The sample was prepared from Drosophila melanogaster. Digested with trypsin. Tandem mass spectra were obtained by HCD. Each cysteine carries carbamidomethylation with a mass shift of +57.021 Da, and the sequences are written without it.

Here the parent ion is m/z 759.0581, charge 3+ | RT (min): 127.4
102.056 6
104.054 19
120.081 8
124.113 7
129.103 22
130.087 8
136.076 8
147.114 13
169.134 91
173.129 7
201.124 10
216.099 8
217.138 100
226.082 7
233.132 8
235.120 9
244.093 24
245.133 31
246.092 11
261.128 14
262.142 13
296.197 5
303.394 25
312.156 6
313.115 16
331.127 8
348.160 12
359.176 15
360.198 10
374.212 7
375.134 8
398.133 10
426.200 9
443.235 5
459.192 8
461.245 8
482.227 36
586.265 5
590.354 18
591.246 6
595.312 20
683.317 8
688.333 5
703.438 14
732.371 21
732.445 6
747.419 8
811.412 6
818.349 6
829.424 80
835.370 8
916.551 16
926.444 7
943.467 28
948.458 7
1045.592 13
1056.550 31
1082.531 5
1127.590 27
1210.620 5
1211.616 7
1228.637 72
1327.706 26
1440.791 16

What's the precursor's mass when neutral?
2274.152 Da, calculated as (m/z − 1.00728) × 3.

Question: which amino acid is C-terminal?
Lysine (K)

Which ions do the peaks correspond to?
y1+ +K (147.11); y2+ +D (262.14); y4+ +GY (482.23); y5+ +I (595.31); y6+ +H (732.37); y7+ +P (829.42); y8+ +N (943.47); y9+ +L (1056.55); y10+ +A (1127.59); y11+ +T (1228.64); y12+ +V (1327.71); y13+ +L (1440.79); b2+ +IM (245.13); b3+ +N (359.18); b6+ +ESL (688.33); b7+ +M[+15.9949] (835.37); b8+ +L (948.46); y1-H2O+ (129.10); y1-NH3+ (130.09); y7-H2O+ (811.41); y8-NH3+ (926.44); y11-H2O+ (1210.62); y11-NH3+ (1211.62); b7-NH3+ (818.35); a2+ (217.14); int(SL-CO) (173.13); int(SL) (201.12); int(NE-CO) (216.10); int(NE-H2O) (226.08); int(LM[+15.9949]-CO) (233.13); int(PH) (235.12); int(NE) (244.09); int(MN) (246.09); int(LM[+15.9949]) (261.13); int(NES-H2O) (313.12); int(NES) (331.13); int(SLM[+15.9949]) (348.16); int(M[+15.9949]LV) (360.20); int(LM[+15.9949]L) (374.21); int(MNE) (375.13); int(SLM[+15.9949]L) (461.25); int(PHIGYD) (683.32); Imm-E (102.06); Imm-M (104.05); Imm-Y (136.08)

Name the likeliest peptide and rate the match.
IMNESLM[+15.9949]LVTALNPHIGYDK
Certainty: 0.90
Also possible: IM[+15.9949]NESLMLVTALNPHIGYDK (confidence 0.10)
The doubt is over which residue is modified.

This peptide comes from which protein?
fumarate hydratase (Fum2, Q9W3X5), residues 442 to 461; number of other genes with the same peptide: 1.

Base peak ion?
The peak at m/z 217.138 is the ion a2+, which here means the first 2 residues (IM), charge 1+, minus CO.

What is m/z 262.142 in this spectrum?
You are looking at y2+ at m/z 262.142, which corresponds to the last 2 residues (DK), charge 1+.

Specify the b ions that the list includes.
b2, b3, b6, b7 and b8.